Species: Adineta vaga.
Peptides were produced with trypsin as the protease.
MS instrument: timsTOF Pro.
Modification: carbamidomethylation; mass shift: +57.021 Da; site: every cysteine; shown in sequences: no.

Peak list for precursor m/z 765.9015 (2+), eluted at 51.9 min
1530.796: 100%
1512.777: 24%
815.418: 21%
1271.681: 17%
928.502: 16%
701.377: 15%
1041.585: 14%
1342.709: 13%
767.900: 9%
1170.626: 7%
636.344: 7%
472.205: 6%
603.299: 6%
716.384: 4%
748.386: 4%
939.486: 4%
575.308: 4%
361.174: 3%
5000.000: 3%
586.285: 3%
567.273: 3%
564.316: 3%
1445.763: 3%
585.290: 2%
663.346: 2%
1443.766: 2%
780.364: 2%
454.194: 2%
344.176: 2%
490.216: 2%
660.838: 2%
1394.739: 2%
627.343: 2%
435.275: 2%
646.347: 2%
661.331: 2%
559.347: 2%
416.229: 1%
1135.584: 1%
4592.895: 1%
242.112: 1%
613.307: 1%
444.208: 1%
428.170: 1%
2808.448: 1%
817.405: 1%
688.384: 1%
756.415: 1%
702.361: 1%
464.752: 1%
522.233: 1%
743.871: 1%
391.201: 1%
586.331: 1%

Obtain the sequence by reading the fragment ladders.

Precursor (2+) at m/z 765.9015: neutral mass 1529.788 Da.

y ladder from the C-terminus, baseline water + proton = 19.018:
y ion 435.275: +416.257 = a gap, not read here
y ion 564.316: +129.041 = E
y ion 701.377: +137.061 = H
y ion 815.418: +114.041 = N
y ion 928.502: +113.084 = L/I
y ion 1041.585: +113.083 = L/I
y ion 1170.626: +129.041 = E
y ion 1271.681: +101.055 = T
y ion 1342.709: +71.028 = A
y ion 1443.766: +101.057 = T
From: last y ion; to: whole peptide (MH+); difference: 87.03 = S

We read the b series from the N-terminus, starting from a proton (1.007):
b ion 361.174: +360.167 = a gap, not read here
b ion 490.216: +129.042 = E
b ion 603.299: +113.083 = L/I
b ion 716.384: +113.085 = L/I

Result: STATELLNHE<gap 416.257>, incomplete where a mass is shown. Read L as L or I.

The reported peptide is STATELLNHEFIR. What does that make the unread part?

FIR accounts for the 416.257 gap (calc. 416.254).
Total: 1529.784 Da calculated, 1529.788 Da from the precursor.

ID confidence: 99%
Explained peaks:
  435.275 y(3)
  564.316 y(4)
  701.377 y(5)
  815.418 y(6)
  928.502 y(7)
  464.752 y(7) 2+
  1041.585 y(8)
  1170.626 y(9)
  1271.681 y(10)
  636.344 y(10) 2+
  1342.709 y(11)
  1443.766 y(12)
  361.174 b(4)
  490.216 b(5)
  603.299 b(6)
  716.384 b(7)
  627.343 y(10)-H2O 2+
  663.346 y(11)-NH3 2+
  242.112 b(3)-H2O
  472.205 b(5)-H2O
  585.290 b(6)-H2O
  613.307 b(11)-H2O 2+
  575.308 a(6)
  1530.796 precursor